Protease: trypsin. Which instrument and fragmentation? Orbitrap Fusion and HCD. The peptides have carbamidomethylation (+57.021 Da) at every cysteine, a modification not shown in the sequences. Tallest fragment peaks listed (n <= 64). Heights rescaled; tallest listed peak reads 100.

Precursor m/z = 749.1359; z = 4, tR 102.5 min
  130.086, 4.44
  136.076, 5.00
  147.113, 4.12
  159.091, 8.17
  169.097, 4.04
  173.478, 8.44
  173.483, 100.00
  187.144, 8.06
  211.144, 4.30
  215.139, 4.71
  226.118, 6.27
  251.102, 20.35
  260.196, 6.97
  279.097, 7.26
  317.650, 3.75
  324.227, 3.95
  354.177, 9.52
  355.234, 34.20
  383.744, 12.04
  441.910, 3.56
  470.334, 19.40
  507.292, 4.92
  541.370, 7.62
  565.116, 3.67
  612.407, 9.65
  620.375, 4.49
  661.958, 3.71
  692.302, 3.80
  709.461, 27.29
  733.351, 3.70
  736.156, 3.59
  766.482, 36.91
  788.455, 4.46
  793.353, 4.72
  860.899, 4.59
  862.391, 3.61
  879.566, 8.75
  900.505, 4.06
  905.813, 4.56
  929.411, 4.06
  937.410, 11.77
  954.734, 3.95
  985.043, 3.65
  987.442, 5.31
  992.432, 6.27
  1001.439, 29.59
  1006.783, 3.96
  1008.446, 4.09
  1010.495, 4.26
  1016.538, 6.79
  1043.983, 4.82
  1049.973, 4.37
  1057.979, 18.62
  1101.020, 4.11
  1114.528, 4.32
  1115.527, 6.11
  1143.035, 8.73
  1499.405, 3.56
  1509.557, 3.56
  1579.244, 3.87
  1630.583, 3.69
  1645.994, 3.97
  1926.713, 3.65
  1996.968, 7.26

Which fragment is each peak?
[(147.113, "y1 +K"), (260.196, "y2 +I"), (187.144, "y3++ +I"), (470.334, "y4 +P"), (541.370, "y5 +A"), (612.407, "y6 +A"), (709.461, "y7 +P"), (355.234, "y7++"), (766.482, "y8 +G"), (383.744, "y8++"), (879.566, "y9 +L"), (900.505, "y17++"), (905.813, "y24+++"), (279.097, "b2 +DY"), (692.302, "b5 +YLH"), (793.353, "b6 +T"), (1008.446, "b8 +SQ"), (937.410, "b15++"), (1001.439, "b16++ +Q"), (1057.979, "b17++ +L"), (1114.528, "b18++ +L"), (1143.035, "b19++ +G"), (130.086, "y1-NH3"), (992.432, "b16-H2O++"), (251.102, "a2"), (169.097, "PA internal"), (211.144, "PI internal"), (226.118, "PQ internal"), (324.227, "PII internal"), (354.177, "PQQ internal"), (136.076, "immonium Y"), (159.091, "immonium W")]

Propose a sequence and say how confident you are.
DYYLHTSQWTDTHPQQLLGPAAPIIK
How sure: 99%

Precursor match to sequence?
Error +2.1 ppm vs. calculated m/z 749.1344.

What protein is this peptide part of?
Protein arginine N-methyltransferase domain-containing protein (CHLRE_12g558100v5, A8JGX5), residues 223 to 248.

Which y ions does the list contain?
y1, y2, y3, y4, y5, y6, y7, y8, y9, y17 and y24.

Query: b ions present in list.
b2, b5, b6, b8, b15, b16, b17, b18 and b19.